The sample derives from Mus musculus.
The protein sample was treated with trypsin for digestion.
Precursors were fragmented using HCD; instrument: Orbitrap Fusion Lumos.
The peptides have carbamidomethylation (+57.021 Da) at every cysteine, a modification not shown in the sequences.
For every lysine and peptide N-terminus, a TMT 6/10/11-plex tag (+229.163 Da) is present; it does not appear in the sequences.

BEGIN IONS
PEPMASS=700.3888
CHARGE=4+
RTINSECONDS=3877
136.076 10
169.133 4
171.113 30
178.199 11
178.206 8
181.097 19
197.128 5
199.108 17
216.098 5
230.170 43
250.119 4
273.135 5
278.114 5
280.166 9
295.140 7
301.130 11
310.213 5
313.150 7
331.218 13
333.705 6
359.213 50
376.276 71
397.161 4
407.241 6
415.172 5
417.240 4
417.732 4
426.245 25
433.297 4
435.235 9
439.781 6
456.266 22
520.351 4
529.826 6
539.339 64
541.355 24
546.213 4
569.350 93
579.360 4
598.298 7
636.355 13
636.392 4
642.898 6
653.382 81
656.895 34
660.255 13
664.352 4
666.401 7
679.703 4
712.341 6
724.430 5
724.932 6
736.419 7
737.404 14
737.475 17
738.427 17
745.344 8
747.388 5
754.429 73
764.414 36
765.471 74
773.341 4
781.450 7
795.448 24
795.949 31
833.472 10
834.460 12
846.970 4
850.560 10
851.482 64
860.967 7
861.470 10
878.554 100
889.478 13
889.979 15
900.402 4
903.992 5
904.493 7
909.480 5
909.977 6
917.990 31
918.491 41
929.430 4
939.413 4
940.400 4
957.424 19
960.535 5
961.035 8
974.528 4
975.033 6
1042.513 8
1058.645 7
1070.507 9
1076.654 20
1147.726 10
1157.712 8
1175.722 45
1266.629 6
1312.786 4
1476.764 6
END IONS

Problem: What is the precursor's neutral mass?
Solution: Applying (m/z − 1.00728) × 4 yields 2797.526 Da.

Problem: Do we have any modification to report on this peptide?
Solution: No.

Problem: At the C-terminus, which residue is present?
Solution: K = lysine.

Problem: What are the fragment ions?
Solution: 376.276 is y1 +K; 539.339 is y2 +Y; 653.382 is y3 +N; 754.429 is y4 +T; 851.482 is y5 +P; 426.245 is y5^2; 359.213 is b1 +E; 456.266 is b2 +P; 569.350 is b3 +I; 666.401 is b4 +P; 765.471 is b5 +V; 878.554 is b6 +L; 1076.654 is b8 +PT; 1175.722 is b9 +V; 1312.786 is b10 +H; 656.895 is b10^2; 738.427 is b11^2 +Y; 795.448 is b12^2 +N; 860.967 is b13^2 +M; 889.478 is b14^2 +G; 917.990 is b15^2 +G; 974.528 is b16^2 +I; 636.355 is y3-17; 736.419 is y4-18; 737.404 is y4-17; 833.472 is y5-18; 834.460 is y5-17; 417.240 is y5-18^2; 417.732 is y5-17^2; 1058.645 is b8-18; 1157.712 is b9-18; 909.480 is b15-17^2; 331.218 is a1; 541.355 is a3; 737.475 is a5; 850.560 is a6; 1147.726 is a9; 169.133 is int(PV-28); 171.113 is int(GI); 181.097 is int(PT-18); 197.128 is int(PV); 199.108 is int(PT); 216.098 is int(TN); 250.119 is int(YN-28); 273.135 is int(HY-28); 278.114 is int(YN); 295.140 is int(PTN-18); 301.130 is int(HY); 310.213 is int(IPV); 313.150 is int(PTN); 415.172 is int(HYN); 435.235 is int(PTVH); 520.351 is int(PIPVL); 546.213 is int(HYNM); 598.298 is int(PTVHY); 712.341 is int(PTVHYN); 136.076 is immonium Y; 230.170 is intact tag; 795.949 is b12^2 M+1; 861.470 is b13^2 M+1; 889.979 is b14^2 M+1; 909.977 is b15-17^2 M+1; 918.491 is b15^2 M+1; 975.033 is b16^2 M+1

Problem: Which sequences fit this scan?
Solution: EPIPVLPTVHYNMGGIPTNYK
Posterior probability: 99%

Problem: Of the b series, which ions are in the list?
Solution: b1, b2, b3, b4, b5, b6, b8, b9, b10, b11, b12, b13, b14, b15 and b16.

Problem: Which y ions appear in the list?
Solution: y1, y2, y3, y4 and y5.

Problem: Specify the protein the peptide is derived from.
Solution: Succinate dehydrogenase [ubiquinone] flavoprotein subunit, mitochondrial (Sdha, Q8K2B3), residues 398 to 418.

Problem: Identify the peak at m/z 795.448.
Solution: The ion b12^2 accounts for m/z 795.448: the first 12 residues (EPIPVLPTVHYN), charge 2+.